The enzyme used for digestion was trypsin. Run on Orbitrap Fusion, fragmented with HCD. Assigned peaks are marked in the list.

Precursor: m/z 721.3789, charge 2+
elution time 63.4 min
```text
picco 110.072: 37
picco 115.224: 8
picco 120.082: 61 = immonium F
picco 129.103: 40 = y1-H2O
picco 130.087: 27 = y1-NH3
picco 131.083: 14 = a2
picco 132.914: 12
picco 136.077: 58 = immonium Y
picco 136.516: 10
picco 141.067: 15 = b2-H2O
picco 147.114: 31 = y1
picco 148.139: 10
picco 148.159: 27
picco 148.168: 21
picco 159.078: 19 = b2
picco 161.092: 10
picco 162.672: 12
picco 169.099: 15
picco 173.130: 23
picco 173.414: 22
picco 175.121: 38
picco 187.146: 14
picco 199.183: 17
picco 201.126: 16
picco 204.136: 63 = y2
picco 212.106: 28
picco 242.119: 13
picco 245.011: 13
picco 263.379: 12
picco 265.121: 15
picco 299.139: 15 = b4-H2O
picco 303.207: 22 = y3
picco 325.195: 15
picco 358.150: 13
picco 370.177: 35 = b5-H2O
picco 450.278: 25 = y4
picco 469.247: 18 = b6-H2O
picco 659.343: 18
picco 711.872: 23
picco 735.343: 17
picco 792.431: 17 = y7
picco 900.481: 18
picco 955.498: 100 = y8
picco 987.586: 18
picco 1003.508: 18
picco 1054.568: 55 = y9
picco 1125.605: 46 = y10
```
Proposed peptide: GTGTAVYDNLFVGK
Reliability: 99%
Chemical formula: C65H100N16O21 | Mass error: +12.7 ppm | Explained intensity: 56% | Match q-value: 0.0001 | Order taken from the database: G1-T2, G3-T4, D8-L10